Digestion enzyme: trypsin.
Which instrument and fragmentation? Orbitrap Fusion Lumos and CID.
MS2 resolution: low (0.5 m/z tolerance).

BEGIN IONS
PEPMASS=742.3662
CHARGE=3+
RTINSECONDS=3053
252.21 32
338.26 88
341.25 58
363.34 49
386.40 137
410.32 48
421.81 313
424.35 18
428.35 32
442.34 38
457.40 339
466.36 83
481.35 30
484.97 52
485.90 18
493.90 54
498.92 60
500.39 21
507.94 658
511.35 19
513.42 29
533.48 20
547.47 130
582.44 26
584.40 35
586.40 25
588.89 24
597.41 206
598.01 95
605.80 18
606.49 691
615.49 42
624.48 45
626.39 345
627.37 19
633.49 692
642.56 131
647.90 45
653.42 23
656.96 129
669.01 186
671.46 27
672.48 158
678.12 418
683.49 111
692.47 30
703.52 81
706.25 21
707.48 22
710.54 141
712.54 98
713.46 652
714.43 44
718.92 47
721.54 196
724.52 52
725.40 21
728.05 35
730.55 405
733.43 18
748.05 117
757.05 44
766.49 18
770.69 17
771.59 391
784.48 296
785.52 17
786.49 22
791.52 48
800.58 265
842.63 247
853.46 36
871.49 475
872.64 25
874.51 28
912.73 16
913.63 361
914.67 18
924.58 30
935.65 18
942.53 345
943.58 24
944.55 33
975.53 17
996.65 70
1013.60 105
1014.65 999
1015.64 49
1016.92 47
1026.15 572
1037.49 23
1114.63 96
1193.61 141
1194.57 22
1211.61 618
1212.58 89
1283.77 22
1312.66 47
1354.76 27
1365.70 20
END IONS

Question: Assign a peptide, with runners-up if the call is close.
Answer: [TMT6plex]-GNVDGVAATPTAASASC[Carbamidomethyl]QYR
Match confidence: 0.99

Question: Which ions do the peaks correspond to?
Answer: 338.26 [y2], 466.36 [y3], 626.39 [y4], 713.46 [y5], 784.48 [y6], 871.49 [y7], 942.53 [y8], 1013.60 [y9], 1114.63 [y10], 1211.61 [y11], 606.49 [y11²⁺], 1312.66 [y12], 656.96 [y12²⁺], 692.47 [y13²⁺], 728.05 [y14²⁺], 500.39 [b3], 615.49 [b4], 672.48 [b5], 771.59 [b6], 386.40 [b6²⁺], 842.63 [b7], 421.81 [b7²⁺], 913.63 [b8], 457.40 [b8²⁺], 1014.65 [b9], 1283.77 [b12], 642.56 [b12²⁺], 1354.76 [b13], 678.12 [b13²⁺], 721.54 [b14²⁺], 757.05 [b15²⁺], 800.58 [b16²⁺], 944.55 [b18²⁺], 1026.15 [b19²⁺], 853.46 [y7-H2O], 924.58 [y8-H2O], 1193.61 [y11-H2O], 1365.70 [y13-H2O], 683.49 [y13-H2O²⁺], 547.47 [b10-H2O²⁺], 633.49 [b12-H2O²⁺], 669.01 [b13-H2O²⁺], 712.54 [b14-H2O²⁺], 748.05 [b15-H2O²⁺], 791.52 [b16-H2O²⁺], 597.41 [b4-H2O or y11-H2O²⁺], 598.01 [b11-H2O²⁺ or y11-NH3²⁺], 627.37 [y4 isotope], 714.43 [y5 isotope], 785.52 [y6 isotope], 872.64 [y7 isotope], 914.67 [b8 isotope], 943.58 [y8 isotope], 1015.64 [b9 isotope], 1194.57 [y11-H2O isotope], 1212.58 [y11 isotope]

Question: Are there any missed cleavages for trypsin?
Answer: None were missed.

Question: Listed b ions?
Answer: b3, b4, b5, b6, b7, b8, b9, b12, b13, b14, b15, b16, b18 and b19.